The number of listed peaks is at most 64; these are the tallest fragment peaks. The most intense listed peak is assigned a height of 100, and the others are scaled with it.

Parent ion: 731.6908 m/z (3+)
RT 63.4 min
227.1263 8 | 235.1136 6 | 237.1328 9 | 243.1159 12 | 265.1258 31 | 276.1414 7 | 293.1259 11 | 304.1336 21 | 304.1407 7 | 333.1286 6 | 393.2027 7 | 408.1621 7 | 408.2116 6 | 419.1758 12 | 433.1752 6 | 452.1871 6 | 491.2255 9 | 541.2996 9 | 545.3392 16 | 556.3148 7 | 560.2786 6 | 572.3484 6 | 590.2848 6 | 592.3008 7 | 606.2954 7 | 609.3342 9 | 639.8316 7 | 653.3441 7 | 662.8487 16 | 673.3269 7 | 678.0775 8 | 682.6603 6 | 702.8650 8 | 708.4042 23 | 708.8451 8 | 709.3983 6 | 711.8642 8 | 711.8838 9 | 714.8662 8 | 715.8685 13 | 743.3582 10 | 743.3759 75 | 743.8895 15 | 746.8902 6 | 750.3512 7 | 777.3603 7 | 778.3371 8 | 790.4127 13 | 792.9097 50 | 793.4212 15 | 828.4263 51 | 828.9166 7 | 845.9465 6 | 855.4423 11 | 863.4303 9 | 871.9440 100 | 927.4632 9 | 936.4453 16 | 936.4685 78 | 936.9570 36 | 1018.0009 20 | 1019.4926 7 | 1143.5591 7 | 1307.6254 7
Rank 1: GTYESAVGNAESRYVLTGRY (probable, 90%)
Elemental formula: C95H145N27O33 | Mass error: +0.3 ppm | Explained intensity: 46% | Cleavages seen: 9 of 19 | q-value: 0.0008 | Measured neutral mass: 2192.051 Da | Specificity: one end was not made by the enzyme
Marked peaks:
- 871.9440: y_16++
- 936.4685: y_17++
- 743.3759: y_13++
- 828.4263: y_15++
- 792.9097: y_14++
- 708.4042: y_6+
- 1018.0009: y_18++
- 609.3342: y_5+
- 863.4303: y_16-NH3++
- 927.4632: y_17-H2O++
- 714.8662: y_12++
- 433.1752: b_4-H2O+

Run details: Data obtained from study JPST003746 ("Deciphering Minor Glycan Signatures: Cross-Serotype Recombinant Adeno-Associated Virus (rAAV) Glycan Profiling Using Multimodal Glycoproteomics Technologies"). Sample details: organism: adeno-associated virus (recombinant vector); strain: AAV serotype 5; material: purified recombinant AAV vector preparation. Cleaved with Asp-N. Spectra were acquired on timsTOF fleX MALDI-2.